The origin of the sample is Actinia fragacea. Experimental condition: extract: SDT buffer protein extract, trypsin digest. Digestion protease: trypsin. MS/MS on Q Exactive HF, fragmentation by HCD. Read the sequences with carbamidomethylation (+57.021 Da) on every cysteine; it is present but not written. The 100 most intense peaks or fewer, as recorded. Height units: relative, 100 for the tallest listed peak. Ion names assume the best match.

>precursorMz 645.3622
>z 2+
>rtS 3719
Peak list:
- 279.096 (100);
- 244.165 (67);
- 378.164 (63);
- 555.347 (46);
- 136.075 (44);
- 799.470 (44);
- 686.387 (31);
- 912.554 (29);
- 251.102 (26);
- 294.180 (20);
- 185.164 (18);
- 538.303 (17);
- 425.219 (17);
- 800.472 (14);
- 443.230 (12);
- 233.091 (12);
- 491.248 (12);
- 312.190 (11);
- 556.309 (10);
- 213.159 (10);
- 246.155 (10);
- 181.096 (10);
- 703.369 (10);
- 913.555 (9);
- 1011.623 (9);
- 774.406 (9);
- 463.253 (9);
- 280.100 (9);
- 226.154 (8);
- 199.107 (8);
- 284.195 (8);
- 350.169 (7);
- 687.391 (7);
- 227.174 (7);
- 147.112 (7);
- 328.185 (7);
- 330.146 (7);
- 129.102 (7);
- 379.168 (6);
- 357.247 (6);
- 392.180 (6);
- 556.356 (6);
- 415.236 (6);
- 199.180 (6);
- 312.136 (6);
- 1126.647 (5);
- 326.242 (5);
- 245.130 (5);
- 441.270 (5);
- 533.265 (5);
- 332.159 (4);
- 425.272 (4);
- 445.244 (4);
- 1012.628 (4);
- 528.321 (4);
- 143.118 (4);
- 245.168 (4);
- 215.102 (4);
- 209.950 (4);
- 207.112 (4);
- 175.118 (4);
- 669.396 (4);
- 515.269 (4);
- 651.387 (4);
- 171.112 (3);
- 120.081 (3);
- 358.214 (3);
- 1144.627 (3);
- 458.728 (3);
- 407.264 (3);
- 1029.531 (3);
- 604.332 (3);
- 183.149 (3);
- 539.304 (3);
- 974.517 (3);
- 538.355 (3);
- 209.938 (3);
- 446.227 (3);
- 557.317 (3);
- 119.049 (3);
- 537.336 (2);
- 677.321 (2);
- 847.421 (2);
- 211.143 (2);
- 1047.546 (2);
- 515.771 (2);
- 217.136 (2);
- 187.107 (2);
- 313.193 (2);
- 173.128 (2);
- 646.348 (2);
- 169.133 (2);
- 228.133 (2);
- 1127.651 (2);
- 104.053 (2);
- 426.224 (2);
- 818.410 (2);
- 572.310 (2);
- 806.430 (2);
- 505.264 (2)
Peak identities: b2 (279.096), y2 (244.165), b3 (378.164), y5 (555.347), imm. Y (136.075), y7 (799.470), y6 (686.387), y8 (912.554), a2 (251.102), int. PTI-H2O (294.180), int. VI-CO (185.164), y7 M+1 (800.472), int. IMPT (443.230), b4 (491.248), int. PTI (312.190), int. VI (213.159), int. PT-H2O (181.096), y8 M+1 (913.555), y9 (1011.623), a4 (463.253), b2 M+1 (280.100), y2-H2O (226.154), int. PT (199.107), a3 (350.169), y6 M+1 (687.391), int. II (227.174), y1 (147.112), int. DVI (328.185), int. MPT (330.146), y1-H2O (129.102), b3 M+1 (379.168), y3 (357.247), int. II-CO (199.180), int. MPT-H2O (312.136), y10 (1126.647), int. VII (326.242), int. IM (245.130), y4-NH3 (441.270), y9 M+1 (1012.628), y2 M+1 (245.168), int. DV (215.102), int. PT-CO (171.112), int. IIM (358.214), b5 (604.332), int. IP-CO (183.149), y5-H2O (537.336), int. IP (211.143), int. IM-CO (217.136), int. DV-CO (187.107), int. PTI M+1 (313.193), y10 M+1 (1127.651), imm. M (104.053)
Peptide call: YDVIIMPTIPK
Certainty: 99%
PTMs: none
Mass error: -0.2 ppm
Backbone bonds with an ion: 9 of 10
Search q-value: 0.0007
Protein match: Uncharacterized protein LOC116298327 (LOC116298327, A0A6P8ICA5)
Location: 433-443